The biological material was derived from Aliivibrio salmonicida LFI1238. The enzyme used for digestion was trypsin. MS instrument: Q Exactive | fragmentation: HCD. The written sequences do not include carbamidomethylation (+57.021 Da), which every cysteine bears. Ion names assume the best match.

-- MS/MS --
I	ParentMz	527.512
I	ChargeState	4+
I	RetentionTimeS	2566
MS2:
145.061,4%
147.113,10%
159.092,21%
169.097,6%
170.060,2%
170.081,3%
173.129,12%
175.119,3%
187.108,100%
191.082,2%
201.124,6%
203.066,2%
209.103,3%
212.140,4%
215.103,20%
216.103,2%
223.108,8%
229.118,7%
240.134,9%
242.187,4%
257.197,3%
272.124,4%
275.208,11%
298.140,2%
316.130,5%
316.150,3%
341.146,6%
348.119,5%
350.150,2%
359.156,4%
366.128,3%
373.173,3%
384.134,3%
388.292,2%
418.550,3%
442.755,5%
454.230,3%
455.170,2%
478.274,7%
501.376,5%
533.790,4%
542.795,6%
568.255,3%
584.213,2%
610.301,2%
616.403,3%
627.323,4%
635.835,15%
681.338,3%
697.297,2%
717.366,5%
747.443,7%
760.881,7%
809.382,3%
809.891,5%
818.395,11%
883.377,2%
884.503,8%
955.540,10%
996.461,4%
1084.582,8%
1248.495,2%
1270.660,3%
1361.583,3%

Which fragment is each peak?
187.108 a2; 159.092 imm(W); 215.103 b2; 635.835 y10++; 173.129 int(SI-CO); 275.208 y2; 818.395 y13++; 955.540 y8; 147.113 y1; 884.503 y7; 1084.582 y9; 229.118 int(ID); 760.881 y12++; 478.274 y8++; 747.443 y6; 341.146 b4-H2O; 201.124 int(SI); 542.795 y9++; 442.755 y7++; 501.376 y4; 717.366 y11++; 348.119 int(DSY-H2O); 316.130 int(WE); 533.790 y9-H2O++; 272.124 b3; 627.323 y10-NH3++; 359.156 b4; 242.187 int(LK); 145.061 int(GS); 616.403 y5; 1270.660 y10; 373.173 int(GSID); 209.103 int(AH); 257.197 y2-H2O; 316.150 int(SID); 384.134 int(HMD); 366.128 int(DSY); 454.230 b5-H2O; 203.066 int(DS); 455.170 int(AHMD); 350.150 int(YW); 388.292 y3; 298.140 int(SID-H2O)

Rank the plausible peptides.
DVGSIDSYWEAHMDLLKK
Assignment confidence: almost certain, 99%

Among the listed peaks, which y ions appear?
y1, y2, y3, y4, y5, y6, y7, y8, y9, y10, y11, y12 and y13.